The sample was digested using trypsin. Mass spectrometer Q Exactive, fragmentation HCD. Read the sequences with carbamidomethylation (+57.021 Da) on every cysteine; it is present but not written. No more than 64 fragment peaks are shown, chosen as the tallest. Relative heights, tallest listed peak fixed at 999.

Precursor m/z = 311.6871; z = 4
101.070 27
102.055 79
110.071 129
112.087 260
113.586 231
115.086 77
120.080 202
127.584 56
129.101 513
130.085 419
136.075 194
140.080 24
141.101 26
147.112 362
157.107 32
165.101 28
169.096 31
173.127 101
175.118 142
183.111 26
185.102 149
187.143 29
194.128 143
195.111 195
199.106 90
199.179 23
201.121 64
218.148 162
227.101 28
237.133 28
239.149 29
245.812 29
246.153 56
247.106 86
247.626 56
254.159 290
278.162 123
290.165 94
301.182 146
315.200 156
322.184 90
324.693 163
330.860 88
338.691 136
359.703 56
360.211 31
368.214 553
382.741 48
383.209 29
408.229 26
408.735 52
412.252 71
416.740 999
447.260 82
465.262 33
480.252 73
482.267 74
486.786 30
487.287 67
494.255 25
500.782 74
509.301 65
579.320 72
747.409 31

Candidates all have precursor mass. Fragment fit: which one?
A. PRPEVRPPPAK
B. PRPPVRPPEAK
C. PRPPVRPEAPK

Best fit: A

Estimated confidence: almost certain
Assigned peaks: 147.11 y1, 218.15 y2, 315.20 y3, 412.25 y4, 509.30 y5, 382.74 y7^2, 447.26 y8^2, 330.86 y9^3, 254.16 b2, 127.58 b2^2, 480.25 b4, 579.32 b5, 290.17 b5^2, 368.21 b6^2, 245.81 b6^3, 416.74 b7^2, 278.16 b7^3, 465.26 b8^2, 129.10 y1-18, 130.09 y1-17, 201.12 y2-17, 324.69 y6-17^2, 237.13 b2-17, 359.70 b6-17^2, 408.23 b7-17^2, 141.10 internal-PA-28, 169.10 internal-PA, 195.11 internal-PP, 199.11 internal-PE-28, 227.10 internal-PE, 482.27 internal-RPEV, 102.06 immonium E, 112.09 immonium R-17